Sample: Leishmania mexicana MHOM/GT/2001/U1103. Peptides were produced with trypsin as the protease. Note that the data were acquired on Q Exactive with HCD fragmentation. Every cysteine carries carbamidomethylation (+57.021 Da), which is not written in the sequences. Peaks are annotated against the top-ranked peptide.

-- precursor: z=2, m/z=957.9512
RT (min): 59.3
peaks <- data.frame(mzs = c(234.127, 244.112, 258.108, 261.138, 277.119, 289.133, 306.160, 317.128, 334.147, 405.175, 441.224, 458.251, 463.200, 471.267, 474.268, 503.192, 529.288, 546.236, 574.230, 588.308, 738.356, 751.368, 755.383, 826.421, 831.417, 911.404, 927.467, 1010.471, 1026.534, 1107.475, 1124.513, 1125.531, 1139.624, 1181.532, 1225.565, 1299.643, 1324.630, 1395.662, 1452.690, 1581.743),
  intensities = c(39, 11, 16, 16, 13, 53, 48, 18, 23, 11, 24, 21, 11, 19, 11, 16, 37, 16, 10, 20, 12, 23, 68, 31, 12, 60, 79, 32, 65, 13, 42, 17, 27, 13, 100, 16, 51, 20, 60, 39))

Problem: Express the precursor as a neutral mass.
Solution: Neutral mass = 2 × (m/z − 1.00728) = 1913.888 Da.

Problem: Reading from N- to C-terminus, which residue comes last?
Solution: R, arginine.

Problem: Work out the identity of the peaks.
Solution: 258.108: int(EGA), 277.119: int(FE), 306.160: a2, 405.175: int(FEGA), 463.200: b3, 474.268: y4, 588.308: y5, 751.368: y6, 911.404: y7, 1010.471: y8, 1107.475: y9-NH3, 1124.513: y9, 1225.565: y10, 1324.630: y11, 1395.662: y12, 1452.690: y13, 1581.743: y14

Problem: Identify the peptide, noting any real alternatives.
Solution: WFEGAVTNVCYNALDR
Estimated confidence: 0.90

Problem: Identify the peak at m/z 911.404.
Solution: m/z 911.404: y7, the last 7 residues (CYNALDR), charge 1+.

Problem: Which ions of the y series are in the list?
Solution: y4, y5, y6, y7, y8, y9, y10, y11, y12, y13 and y14.

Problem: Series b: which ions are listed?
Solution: b3.

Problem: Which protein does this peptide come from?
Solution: Acetyl-coenzyme A synthetase (LMXM_23_0540, E9AW57), residues 122 to 137 (other genes whose proteins hold it: 1).